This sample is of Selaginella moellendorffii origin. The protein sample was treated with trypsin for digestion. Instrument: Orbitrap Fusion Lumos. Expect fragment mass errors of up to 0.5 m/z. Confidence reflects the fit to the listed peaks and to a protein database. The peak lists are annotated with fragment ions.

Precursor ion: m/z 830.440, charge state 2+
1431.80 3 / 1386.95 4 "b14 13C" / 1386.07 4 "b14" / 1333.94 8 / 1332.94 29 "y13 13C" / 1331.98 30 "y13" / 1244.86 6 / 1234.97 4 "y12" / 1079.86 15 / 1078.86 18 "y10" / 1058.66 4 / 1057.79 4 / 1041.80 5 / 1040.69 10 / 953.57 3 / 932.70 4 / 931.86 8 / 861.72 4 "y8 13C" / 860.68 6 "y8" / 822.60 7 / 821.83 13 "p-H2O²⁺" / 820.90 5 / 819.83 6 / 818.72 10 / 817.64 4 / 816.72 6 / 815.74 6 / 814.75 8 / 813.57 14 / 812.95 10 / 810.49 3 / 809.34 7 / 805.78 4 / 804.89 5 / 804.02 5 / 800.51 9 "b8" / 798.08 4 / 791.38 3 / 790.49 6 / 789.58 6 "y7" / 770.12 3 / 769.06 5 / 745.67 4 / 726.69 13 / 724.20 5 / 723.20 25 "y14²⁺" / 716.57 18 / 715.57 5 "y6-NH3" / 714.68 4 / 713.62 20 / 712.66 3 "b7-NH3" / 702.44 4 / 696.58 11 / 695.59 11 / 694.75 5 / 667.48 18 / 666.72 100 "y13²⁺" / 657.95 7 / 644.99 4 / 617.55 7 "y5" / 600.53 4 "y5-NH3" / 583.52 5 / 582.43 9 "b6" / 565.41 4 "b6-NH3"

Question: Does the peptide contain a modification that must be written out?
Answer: No.

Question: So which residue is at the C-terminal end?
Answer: It is lysine (K).

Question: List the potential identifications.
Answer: TNIPGVFAAGDVQDKK
Confidence: 99%

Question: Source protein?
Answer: Thioredoxin reductase (SELMODRAFT_231788, D8RKB2), residues 287 to 302; number of other genes with the same peptide: 1.

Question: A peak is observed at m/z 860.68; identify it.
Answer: mz=860.68; ion=y8; description=the last 8 residues (AGDVQDKK), charge 1+